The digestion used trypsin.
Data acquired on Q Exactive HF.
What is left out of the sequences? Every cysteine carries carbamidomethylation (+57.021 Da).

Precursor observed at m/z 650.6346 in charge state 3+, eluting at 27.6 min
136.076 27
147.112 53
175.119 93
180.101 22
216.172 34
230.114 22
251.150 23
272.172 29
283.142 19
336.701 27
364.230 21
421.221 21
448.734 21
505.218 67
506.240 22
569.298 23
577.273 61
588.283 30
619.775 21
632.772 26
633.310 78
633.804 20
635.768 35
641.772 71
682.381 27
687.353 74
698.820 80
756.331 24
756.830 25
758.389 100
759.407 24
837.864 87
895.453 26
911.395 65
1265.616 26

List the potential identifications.
KFYDGTGGNDHAVEHFR (prob. 0.99)

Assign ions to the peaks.
  136.076 imm(Y)
  175.119 y1
  421.221 b3-H2O
  588.283 y4
  619.775 y11^2
  687.353 y5
  698.820 y13^2
  756.331 y14^2
  756.830 y14^2 isotope
  758.389 y6
  837.864 y15^2
  895.453 y7
  911.395 y16^2

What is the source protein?
Ubiquitin carboxyl-terminal hydrolase (100122689, A0A7M7TC85), residues 212 to 228.

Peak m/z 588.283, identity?
At m/z 588.283 the ion is y4, which denotes the last 4 residues (EHFR), charge 1+.